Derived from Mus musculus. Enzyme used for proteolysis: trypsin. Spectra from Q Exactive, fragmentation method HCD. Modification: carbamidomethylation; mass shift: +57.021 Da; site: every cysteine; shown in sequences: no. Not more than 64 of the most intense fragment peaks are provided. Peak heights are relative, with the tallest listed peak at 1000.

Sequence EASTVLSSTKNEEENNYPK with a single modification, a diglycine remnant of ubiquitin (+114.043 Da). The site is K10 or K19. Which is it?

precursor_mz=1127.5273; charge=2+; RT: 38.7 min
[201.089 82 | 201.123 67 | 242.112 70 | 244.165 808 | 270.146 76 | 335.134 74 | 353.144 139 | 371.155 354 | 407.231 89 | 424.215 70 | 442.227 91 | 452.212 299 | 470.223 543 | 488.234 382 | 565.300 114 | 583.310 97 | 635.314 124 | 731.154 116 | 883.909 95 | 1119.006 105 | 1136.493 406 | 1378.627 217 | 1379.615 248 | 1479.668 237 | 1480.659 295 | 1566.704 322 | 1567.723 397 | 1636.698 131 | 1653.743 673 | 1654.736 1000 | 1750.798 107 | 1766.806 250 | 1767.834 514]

The evidence from y2 at 244.165 and y3 at 407.231 fits K10 and not K19. The site is K10: EASTVLSSTK[GG]NEEENNYPK.

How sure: very strong
Assignments:
y2 244.165
y3 407.231
y5 635.314
y9 1136.493
y10 1378.627
y11 1479.668
y12 1566.704
y13 1653.743
y14 1766.806
y14²⁺ 883.909
b2 201.089
b5 488.234
y13-NH3 1636.698
b4-H2O 371.155
b5-H2O 470.223
b6-H2O 583.310
precursor-NH3²⁺ 1119.006
internal-TV 201.123
y11 isotope 1480.659
y13 isotope 1654.736